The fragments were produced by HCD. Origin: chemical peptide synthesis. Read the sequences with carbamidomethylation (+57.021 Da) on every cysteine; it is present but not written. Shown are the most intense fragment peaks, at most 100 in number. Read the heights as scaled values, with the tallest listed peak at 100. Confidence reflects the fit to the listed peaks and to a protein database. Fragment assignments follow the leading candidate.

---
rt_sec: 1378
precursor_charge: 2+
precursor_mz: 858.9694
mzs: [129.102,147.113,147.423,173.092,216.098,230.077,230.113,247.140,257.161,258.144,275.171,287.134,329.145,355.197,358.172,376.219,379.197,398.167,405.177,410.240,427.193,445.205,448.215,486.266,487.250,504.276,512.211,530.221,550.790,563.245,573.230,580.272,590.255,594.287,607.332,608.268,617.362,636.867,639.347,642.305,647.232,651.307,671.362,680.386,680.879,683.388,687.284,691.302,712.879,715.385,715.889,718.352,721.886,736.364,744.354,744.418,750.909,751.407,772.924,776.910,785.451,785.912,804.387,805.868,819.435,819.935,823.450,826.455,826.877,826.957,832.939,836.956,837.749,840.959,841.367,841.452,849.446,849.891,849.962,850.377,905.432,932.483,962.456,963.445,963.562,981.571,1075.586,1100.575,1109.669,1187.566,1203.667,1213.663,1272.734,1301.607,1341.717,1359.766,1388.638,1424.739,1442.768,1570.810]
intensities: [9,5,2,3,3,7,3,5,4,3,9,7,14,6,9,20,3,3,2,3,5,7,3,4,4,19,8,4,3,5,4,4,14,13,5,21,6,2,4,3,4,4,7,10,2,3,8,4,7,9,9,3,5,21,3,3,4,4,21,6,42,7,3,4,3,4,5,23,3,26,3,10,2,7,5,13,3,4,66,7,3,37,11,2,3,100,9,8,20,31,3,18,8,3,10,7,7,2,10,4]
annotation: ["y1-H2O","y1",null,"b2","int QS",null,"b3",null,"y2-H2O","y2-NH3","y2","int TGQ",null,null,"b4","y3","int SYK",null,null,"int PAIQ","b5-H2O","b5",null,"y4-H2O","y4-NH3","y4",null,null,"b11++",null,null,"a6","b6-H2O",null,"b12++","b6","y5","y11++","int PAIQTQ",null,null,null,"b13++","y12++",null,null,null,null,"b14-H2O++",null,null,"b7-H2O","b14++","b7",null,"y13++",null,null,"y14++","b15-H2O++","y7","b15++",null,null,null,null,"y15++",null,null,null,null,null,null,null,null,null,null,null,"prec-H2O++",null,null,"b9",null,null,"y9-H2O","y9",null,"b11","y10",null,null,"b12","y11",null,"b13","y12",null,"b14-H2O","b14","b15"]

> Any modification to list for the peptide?
No modification to report.

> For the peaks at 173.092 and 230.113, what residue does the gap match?
The two peaks differ by 57.021; this matches glycine (G), residue mass 57.021.

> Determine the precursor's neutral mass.
Neutral mass = 2 × (m/z − 1.00728) = 1715.924 Da.

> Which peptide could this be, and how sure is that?
ATGQSYKPVPAIQTQK
Posterior probability: 99%
Alternative assignments: none close

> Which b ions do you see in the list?
b2, b3, b4, b5, b6, b7, b9, b11, b12, b13, b14 and b15.

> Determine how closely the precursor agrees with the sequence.
The theoretical m/z is 858.9676, which gives an error of +2.1 ppm.

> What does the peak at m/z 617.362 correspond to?
m/z 617.362 is assigned as y5, that is, the last 5 residues (IQTQK), charge 1+.

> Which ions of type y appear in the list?
y1, y2, y3, y4, y5, y7, y9, y10, y11, y12, y13, y14 and y15.